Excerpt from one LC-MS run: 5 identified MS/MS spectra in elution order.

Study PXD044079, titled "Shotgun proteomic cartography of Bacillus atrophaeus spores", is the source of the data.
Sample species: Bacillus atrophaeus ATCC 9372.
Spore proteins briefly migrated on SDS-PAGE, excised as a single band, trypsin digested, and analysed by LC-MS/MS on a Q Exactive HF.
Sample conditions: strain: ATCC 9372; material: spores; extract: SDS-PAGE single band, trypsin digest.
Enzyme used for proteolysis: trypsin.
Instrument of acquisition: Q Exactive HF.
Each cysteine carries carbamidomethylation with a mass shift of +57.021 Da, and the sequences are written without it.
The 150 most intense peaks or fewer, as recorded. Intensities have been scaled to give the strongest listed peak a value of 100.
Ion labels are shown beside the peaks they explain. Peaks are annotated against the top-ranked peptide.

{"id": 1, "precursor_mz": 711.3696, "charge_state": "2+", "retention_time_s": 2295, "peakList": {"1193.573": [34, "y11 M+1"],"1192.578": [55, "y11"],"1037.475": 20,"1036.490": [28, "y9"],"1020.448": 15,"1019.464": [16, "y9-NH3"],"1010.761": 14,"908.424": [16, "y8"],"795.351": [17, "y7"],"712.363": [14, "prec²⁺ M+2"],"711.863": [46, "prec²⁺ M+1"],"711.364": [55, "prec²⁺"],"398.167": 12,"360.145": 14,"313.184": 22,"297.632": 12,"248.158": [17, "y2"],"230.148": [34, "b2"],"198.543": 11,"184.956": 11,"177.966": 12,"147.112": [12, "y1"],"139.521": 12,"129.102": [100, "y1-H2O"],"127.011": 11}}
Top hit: TKGVQLTEEGMTK
Estimated probability: 99%
Theoretical neutral mass: 1420.7232 Da; Backbone bonds with an ion: 6 of 12; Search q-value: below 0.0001; Protein match: Protein translocase subunit SecA (secA, A0ABM5M1H7)

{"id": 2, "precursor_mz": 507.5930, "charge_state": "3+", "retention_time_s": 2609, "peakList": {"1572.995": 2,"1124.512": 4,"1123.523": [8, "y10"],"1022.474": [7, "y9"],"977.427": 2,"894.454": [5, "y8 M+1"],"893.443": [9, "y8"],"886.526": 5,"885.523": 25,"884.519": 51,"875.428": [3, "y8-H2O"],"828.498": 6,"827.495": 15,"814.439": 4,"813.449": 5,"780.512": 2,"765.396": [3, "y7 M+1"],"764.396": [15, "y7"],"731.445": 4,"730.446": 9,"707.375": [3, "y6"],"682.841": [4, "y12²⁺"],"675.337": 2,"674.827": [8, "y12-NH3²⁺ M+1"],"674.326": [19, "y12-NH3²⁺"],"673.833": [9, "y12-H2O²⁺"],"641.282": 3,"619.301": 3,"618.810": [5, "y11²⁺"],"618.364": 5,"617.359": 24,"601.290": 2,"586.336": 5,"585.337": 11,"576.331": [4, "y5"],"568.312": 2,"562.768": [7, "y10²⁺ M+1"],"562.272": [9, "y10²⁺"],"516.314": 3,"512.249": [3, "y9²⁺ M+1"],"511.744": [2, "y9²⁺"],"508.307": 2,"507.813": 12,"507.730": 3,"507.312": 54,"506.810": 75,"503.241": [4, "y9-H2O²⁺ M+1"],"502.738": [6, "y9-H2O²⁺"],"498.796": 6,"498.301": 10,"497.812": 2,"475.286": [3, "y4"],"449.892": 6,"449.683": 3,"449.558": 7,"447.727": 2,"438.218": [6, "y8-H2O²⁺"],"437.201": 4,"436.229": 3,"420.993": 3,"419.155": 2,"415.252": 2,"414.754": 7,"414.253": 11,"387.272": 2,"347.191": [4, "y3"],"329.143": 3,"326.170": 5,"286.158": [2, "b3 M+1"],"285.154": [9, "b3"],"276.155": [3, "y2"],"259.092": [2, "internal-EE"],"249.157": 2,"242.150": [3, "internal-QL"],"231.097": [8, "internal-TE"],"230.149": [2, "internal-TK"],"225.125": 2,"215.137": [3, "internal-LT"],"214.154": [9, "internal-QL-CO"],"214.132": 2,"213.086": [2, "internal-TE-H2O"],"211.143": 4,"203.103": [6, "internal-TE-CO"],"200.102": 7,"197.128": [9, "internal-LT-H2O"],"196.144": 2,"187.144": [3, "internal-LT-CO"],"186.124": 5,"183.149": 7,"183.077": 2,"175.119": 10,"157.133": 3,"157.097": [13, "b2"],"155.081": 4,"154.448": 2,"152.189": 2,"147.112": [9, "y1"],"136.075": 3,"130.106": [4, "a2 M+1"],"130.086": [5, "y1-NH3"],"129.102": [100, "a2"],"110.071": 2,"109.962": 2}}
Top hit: GVQLTEEGMTKAEK
Estimated probability: 99%
Theoretical neutral mass: 1519.7552 Da; Backbone bonds with an ion: 12 of 13; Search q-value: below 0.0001; Protein match: Protein translocase subunit SecA (secA, A0ABM5M1H7)
Probable second peptide in the scan: KGPITEVLR, 2+, precursor 506.81. Ions: y1 175.12, b2 186.12, y3 387.27, y4 516.31, y5 617.36, y6 730.45, y7 827.50, y8 884.52

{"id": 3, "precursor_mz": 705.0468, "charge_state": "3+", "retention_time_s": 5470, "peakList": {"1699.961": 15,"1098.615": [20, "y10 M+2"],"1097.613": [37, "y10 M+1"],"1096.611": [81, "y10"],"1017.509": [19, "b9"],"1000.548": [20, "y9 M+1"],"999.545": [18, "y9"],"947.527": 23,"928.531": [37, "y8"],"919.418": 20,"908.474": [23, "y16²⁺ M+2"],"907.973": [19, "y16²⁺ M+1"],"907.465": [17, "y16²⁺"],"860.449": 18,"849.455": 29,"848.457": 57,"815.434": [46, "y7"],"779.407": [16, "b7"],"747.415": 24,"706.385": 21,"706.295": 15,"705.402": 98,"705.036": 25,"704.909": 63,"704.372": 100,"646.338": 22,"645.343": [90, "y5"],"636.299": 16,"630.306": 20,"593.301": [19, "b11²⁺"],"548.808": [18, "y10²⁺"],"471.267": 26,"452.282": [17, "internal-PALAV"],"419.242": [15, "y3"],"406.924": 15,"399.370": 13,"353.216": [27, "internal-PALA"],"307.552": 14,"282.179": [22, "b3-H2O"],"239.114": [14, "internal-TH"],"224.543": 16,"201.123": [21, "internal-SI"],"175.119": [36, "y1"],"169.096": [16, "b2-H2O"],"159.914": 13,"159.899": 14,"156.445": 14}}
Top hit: VSIHINDTHPALAVPELMR
Estimated probability: 90%
Theoretical neutral mass: 2112.1150 Da; Backbone bonds with an ion: 9 of 18; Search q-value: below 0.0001; Protein match: Alpha-1,4 glucan phosphorylase (BATR1942_13275, A0ABM5M046)

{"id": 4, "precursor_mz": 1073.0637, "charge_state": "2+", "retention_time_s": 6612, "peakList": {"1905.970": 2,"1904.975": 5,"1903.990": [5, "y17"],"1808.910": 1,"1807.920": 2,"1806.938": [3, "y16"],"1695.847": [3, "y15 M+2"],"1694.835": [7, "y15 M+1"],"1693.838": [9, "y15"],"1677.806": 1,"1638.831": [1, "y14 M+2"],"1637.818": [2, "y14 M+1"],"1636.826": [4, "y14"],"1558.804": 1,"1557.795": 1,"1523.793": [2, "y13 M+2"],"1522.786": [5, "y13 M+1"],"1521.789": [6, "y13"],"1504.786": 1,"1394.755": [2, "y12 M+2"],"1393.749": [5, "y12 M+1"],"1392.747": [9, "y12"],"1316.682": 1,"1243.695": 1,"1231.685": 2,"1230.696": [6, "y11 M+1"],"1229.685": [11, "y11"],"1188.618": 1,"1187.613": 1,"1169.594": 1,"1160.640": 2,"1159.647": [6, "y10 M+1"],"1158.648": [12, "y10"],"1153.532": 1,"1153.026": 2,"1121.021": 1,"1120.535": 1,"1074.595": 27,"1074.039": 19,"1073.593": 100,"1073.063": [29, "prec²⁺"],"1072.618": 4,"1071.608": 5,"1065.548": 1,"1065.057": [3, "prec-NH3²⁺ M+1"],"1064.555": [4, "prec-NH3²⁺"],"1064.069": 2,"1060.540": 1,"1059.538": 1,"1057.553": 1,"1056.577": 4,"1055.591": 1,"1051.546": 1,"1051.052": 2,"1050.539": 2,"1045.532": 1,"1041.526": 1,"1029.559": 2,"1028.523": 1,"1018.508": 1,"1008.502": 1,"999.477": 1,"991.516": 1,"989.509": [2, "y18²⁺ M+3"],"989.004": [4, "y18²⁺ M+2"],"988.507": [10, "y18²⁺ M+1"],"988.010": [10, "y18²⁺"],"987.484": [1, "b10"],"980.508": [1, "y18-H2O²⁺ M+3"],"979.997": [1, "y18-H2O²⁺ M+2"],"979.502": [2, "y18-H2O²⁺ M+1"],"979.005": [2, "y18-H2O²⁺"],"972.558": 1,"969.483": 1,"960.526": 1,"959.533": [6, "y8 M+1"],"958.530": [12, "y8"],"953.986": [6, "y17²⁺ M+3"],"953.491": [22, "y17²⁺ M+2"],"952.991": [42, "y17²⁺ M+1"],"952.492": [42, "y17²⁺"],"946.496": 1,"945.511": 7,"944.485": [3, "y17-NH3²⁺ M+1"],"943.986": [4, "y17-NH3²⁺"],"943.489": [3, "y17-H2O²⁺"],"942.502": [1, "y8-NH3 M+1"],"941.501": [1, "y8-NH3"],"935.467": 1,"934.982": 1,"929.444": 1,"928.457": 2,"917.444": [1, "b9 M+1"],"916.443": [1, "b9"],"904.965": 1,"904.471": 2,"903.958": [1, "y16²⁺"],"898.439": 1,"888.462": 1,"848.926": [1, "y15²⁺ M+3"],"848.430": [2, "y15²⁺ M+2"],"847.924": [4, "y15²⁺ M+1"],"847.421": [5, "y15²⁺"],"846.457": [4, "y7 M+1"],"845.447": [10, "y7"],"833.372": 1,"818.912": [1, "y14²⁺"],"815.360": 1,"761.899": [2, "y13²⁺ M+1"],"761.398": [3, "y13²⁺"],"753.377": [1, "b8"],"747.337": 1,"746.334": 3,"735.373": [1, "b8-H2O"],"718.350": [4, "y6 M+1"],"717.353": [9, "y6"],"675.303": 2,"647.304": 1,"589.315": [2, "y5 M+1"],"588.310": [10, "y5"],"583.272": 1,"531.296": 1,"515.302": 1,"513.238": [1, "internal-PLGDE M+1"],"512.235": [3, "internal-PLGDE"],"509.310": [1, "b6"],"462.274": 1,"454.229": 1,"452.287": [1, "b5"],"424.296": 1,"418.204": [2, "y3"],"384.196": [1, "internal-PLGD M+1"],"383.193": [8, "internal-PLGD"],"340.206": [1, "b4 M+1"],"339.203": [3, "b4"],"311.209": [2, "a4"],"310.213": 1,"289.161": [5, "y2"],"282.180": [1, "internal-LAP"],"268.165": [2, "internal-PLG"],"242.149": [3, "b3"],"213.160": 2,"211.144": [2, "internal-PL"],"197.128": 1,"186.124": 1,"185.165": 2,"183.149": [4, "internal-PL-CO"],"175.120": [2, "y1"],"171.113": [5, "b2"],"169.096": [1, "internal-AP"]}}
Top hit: GLAPLGDEYASILKEGLENR
Estimated probability: 99%
Theoretical neutral mass: 2144.1113 Da; Backbone bonds with an ion: 16 of 19; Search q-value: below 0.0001; Protein match: Oligopeptidase F (BATR1942_03410, A0ABM5LV82)

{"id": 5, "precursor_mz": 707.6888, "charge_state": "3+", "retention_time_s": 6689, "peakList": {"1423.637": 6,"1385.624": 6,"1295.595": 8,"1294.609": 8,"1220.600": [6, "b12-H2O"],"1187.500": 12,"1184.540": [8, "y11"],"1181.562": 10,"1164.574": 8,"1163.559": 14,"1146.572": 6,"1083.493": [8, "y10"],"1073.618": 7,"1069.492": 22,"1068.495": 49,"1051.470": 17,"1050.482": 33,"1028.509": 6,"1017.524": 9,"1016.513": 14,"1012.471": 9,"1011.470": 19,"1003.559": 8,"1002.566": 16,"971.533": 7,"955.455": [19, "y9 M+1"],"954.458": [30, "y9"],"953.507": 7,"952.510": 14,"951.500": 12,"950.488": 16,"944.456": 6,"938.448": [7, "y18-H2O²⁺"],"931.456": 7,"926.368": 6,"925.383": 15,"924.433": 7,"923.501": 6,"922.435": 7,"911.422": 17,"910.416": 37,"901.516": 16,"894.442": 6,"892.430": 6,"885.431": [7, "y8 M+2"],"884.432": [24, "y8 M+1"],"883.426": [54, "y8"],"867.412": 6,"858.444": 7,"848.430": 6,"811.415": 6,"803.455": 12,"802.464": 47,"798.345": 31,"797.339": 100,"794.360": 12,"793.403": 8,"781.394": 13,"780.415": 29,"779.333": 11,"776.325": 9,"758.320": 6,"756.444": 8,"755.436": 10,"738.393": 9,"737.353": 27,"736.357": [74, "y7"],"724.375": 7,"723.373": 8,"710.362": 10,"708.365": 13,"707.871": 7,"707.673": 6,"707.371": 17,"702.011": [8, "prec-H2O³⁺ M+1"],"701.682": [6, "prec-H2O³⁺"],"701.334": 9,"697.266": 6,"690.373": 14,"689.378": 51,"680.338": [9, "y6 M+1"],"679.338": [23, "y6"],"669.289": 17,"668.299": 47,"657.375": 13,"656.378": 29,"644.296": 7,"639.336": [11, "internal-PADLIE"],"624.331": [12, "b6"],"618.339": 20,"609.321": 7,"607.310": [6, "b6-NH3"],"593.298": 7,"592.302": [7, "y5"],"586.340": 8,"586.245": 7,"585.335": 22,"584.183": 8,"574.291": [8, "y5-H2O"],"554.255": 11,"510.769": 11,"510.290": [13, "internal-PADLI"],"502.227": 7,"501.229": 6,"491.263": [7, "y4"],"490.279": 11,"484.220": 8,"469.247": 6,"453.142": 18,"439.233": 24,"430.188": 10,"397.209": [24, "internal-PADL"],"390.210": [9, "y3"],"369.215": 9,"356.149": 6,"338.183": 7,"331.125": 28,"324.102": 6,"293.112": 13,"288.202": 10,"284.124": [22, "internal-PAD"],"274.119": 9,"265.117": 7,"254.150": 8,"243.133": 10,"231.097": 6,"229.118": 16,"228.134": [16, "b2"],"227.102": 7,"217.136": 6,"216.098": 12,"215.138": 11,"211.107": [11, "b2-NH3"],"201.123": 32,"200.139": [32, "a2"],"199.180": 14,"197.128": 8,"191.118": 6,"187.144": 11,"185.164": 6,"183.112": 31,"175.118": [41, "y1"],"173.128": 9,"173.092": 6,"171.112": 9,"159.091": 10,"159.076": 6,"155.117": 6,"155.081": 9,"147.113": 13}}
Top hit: QVPADLIEATEAFGSTTSQR
Estimated probability: 98%
Theoretical neutral mass: 2120.0386 Da; Backbone bonds with an ion: 12 of 19; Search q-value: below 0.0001; Protein match: Glycine betaine ABC transporter (Permease) (BATR1942_20140, A0ABM5M490)